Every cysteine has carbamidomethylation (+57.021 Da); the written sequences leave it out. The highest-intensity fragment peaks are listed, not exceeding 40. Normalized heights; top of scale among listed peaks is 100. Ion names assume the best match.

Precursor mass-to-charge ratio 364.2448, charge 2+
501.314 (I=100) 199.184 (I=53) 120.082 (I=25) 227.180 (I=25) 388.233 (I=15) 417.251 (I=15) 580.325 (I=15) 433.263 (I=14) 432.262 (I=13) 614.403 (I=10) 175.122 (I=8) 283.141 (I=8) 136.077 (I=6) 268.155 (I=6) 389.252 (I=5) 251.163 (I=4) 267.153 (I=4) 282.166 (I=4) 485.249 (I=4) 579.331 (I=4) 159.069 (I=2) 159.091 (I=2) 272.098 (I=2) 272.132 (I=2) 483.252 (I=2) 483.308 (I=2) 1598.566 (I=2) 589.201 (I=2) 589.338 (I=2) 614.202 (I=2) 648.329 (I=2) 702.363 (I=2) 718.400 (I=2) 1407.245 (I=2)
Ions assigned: 175.122 (y1), 501.314 (y5), 251.163 (y5^2), 614.403 (y6), 227.180 (b2), 199.184 (a2)
Interpretation: LIGGIVR
Posterior probability: 0.70
Also possible: none
Precursor neutral mass: 726.475 Da

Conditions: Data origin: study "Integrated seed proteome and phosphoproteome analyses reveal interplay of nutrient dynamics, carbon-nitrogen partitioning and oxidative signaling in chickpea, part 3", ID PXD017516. Organism: Cicer arietinum. Phosphoproteome study of chickpea seeds across three sequential developmental phases (nutrient synthesis, accumulation and utilization), spanning the photoheterotrophic developing seed to mature and germinating seeds. TiO2-enriched phosphopeptides from each phase were analysed in triplicate. Digestion of the proteins employed trypsin. Instrument | TripleTOF 6600.